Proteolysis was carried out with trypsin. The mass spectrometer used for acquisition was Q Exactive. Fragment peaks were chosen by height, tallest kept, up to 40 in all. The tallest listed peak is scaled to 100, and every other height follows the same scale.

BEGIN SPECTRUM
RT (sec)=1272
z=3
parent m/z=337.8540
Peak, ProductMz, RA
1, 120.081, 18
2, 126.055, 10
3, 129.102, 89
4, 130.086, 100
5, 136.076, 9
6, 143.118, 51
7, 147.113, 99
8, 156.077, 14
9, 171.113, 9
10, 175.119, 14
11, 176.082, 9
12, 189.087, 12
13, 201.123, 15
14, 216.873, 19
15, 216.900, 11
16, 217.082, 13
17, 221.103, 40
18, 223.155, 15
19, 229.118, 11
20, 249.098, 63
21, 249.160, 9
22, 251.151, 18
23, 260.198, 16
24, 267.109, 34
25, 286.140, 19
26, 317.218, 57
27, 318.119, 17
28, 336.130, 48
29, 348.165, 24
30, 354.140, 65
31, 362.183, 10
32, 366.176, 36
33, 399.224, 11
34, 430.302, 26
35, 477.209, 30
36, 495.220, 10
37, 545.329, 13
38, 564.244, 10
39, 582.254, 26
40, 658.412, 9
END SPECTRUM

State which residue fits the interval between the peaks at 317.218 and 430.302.
The gap comes to 113.084. The residue that fits is leucine or isoleucine (L/I), residue mass 113.084.

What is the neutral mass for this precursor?
(m/z − 1.00728) × 3 = 1010.540 Da.

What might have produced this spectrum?
SEHIDLGIK - 99%

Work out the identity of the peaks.
- 129.102: y1-18
- 130.086: y1-17
- 143.118: LG-28 internal
- 147.113: y1
- 171.113: LG internal
- 189.087: a2
- 201.123: ID-28 internal
- 217.082: b2
- 223.155: HI-28 internal
- 229.118: ID internal
- 249.098: EH-18 internal
- 251.151: HI internal
- 260.198: y2
- 267.109: EH internal
- 286.140: DLG internal
- 317.218: y3
- 336.130: b3-18
- 354.140: b3
- 366.176: HID internal
- 399.224: IDLG internal
- 430.302: y4
- 495.220: EHID internal
- 545.329: y5
- 564.244: b5-18
- 582.254: b5
- 658.412: y6

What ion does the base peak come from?
For m/z 130.086, the assignment is y1-17: the last residue (K), charge 1+ after loss of ammonia.

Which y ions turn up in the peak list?
y1, y2, y3, y4, y5 and y6.